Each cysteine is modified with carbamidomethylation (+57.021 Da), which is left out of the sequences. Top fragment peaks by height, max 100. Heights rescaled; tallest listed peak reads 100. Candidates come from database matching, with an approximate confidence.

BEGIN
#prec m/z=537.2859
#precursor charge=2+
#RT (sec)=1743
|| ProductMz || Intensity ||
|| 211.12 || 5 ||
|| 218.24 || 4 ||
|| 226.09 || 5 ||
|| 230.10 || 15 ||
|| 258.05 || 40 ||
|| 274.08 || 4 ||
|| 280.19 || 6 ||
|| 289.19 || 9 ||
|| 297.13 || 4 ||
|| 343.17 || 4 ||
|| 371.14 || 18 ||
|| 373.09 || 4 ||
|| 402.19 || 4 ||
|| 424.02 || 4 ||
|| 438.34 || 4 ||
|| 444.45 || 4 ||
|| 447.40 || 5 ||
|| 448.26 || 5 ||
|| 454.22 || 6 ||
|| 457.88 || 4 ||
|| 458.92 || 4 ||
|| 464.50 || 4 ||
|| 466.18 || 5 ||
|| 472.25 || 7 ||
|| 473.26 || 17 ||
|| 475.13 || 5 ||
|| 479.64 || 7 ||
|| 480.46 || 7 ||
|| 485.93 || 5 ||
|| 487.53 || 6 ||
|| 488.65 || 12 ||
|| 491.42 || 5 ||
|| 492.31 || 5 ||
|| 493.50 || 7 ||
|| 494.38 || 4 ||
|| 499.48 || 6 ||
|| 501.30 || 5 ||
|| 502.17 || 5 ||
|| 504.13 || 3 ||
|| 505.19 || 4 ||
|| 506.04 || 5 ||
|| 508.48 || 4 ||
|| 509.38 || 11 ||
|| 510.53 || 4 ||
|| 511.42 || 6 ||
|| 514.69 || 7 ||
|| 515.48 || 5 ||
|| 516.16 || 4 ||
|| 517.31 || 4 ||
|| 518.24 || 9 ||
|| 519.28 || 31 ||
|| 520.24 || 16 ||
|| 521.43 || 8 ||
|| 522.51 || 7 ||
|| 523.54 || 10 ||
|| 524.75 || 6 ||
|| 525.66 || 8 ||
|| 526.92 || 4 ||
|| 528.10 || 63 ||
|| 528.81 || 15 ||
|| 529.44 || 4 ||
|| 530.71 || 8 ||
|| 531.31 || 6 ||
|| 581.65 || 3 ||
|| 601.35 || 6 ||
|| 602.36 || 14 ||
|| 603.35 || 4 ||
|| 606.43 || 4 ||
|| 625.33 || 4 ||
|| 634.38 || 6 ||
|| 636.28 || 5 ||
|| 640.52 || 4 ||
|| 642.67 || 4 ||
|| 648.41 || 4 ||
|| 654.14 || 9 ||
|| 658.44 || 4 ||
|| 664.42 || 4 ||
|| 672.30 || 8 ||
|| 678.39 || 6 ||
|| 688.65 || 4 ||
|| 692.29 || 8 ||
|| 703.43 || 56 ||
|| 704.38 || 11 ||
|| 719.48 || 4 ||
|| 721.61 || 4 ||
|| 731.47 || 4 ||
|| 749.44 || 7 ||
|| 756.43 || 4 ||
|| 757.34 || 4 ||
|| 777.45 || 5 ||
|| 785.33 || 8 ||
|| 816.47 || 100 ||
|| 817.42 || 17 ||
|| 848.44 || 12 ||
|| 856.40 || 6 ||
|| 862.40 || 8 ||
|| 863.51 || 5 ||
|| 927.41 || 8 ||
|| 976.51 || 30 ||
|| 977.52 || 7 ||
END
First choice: PCLTEAIAAK
Confidence: confident
Modifications: only the fixed ones | Theoretical neutral mass: 1072.5587 Da | Precursor mass error: -1.3 ppm | Bond coverage: 9 of 9 | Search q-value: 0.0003 | Termini: one end was not made by the enzyme
Assignments:
- 218.24: y2
- 289.19: y3
- 402.19: y4
- 473.26: y5
- 602.36: y6
- 703.43: y7
- 816.47: y8
- 976.51: y9
- 258.05: b2
- 371.14: b3
- 472.25: b4
- 601.35: b5
- 672.30: b6
- 785.33: b7
- 856.40: b8
- 927.41: b9
- 454.22: b4-H2O
- 230.10: a2
- 528.10: p-H2O^2+
- 603.35: y6 iso1
- 704.38: y7 iso1
- 817.42: y8 iso1
- 977.52: y9 iso1

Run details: Sample conditions: run type: standard; material: synthetic tryptic peptide pool. Tandem mass spectra were obtained on Orbitrap Fusion ETD by means of CID fragmentation. Fragment m/z values are accurate only to about 0.5. Source: synthetic peptides.